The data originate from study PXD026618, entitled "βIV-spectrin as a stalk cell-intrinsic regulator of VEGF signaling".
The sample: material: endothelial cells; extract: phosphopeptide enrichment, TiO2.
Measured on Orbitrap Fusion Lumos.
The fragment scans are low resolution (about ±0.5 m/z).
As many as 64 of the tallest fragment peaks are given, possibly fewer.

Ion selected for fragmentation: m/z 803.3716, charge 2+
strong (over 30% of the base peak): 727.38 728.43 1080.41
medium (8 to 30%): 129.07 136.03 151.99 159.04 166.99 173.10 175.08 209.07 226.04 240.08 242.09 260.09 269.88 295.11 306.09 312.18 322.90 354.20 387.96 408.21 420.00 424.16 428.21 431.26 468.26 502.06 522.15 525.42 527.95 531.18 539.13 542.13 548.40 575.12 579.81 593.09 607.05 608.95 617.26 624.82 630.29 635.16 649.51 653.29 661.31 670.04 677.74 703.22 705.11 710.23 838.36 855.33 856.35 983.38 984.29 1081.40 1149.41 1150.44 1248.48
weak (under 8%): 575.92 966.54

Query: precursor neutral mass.
The calculation (m/z − 1.00728) × 2 returns 1604.729 Da.

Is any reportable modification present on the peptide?
Yes. To report: phosphorylation on S5.

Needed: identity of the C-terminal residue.
Arginine, written R.

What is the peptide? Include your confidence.
SATVS(ph)PQQPQAQQR, 0.99

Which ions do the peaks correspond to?
b2 159.04; y1 175.08; b3-H2O 242.09; b3 260.09; b5-H3PO4 or y7++ 428.21; y3 431.26; y4 502.06; y5 630.29; b7-H3PO4 653.29; y6-NH3 710.23; y6 727.38; y6 isotope 728.43; y7-NH3 838.36; y7 855.33; y7 isotope 856.35; y8-NH3 966.54; y8 983.38; y8 isotope 984.29; y9 1080.41; y9 isotope 1081.40; y10-H3PO4 1149.41; y10-H3PO4 isotope 1150.44; y11-H3PO4 1248.48

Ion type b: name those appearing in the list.
b2 and b3.

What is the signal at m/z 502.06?
For m/z 502.06, the assignment is y4: the last 4 residues (AQQR), charge 1+.

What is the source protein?
Sorbin and SH3 domain-containing protein 1 (Sorbs1, Q62417), residues 1205 to 1218.

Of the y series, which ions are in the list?
y1, y3, y4, y5, y6, y7, y8 and y9.